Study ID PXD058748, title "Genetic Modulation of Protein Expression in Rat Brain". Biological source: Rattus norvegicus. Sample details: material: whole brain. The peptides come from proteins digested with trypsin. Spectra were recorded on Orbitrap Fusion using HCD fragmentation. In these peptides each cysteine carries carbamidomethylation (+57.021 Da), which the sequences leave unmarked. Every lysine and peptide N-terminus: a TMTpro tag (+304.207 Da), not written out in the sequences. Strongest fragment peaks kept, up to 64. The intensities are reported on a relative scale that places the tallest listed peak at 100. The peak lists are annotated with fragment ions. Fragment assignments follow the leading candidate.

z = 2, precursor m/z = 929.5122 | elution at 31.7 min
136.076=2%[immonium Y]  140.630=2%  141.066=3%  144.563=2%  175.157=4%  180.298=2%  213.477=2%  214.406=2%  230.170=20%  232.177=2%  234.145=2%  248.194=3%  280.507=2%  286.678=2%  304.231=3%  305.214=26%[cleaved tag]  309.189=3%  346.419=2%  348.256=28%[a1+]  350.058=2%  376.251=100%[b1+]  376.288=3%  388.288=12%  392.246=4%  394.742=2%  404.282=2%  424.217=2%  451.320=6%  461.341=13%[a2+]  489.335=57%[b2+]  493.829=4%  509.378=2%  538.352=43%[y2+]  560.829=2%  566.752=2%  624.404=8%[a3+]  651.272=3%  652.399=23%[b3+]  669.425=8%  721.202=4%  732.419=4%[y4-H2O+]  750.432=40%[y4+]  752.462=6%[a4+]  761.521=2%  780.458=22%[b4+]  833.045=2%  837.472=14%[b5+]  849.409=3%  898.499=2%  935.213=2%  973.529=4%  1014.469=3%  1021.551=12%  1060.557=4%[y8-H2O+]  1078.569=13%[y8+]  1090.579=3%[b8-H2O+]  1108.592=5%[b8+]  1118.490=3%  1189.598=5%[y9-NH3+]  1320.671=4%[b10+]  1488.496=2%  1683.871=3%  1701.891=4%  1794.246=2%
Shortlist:
#1 AIYQGPSSPDKS [0.99]
PTMs: only the fixed ones
Chemical formula: C70[13C]14H134N16[15N]4O26
Precursor mass error: -1.7 ppm
Share of listed intensity explained: 73%
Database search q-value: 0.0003
Neutral mass: 1857.010 Da
Order not fixed by the main ion series: P6-S8, P9-D10, K11-S12